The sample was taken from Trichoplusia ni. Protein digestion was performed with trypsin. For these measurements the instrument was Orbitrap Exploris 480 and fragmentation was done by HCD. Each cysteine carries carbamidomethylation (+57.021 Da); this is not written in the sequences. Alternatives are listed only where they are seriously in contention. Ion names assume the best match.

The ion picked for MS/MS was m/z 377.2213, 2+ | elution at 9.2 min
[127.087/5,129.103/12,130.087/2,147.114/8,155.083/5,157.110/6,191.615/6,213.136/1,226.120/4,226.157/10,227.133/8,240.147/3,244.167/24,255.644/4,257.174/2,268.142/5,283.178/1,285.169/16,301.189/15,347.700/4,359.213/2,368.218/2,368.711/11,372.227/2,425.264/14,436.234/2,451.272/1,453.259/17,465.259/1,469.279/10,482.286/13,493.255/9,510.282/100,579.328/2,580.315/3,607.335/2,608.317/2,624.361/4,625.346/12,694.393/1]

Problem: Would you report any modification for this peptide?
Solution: No modification to report.

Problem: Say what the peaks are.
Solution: 510.282 = b5, 244.167 = y2, 453.259 = b4, 285.169 = b2, 301.189 = y3, 425.264 = a4, 482.286 = a5, 129.103 = y1-H2O, 368.711 = precursor-NH3(2+), 469.279 = y5, 226.157 = y2-H2O, 493.255 = b5-NH3, 227.133 = b4(2+), 147.114 = y1, 155.083 = int GP, 268.142 = b2-NH3, 127.087 = int GP-CO, 226.120 = int QP, 255.644 = b5(2+), 580.315 = y6-NH3, 368.218 = precursor-H2O(2+), 130.087 = y1-NH3, 257.174 = a2, 436.234 = b4-NH3, 372.227 = y4, 607.335 = b6, 283.178 = y3-H2O

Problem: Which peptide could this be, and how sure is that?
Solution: RQPAGPK (0.99)

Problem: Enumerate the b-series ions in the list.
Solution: b2, b4, b5 and b6.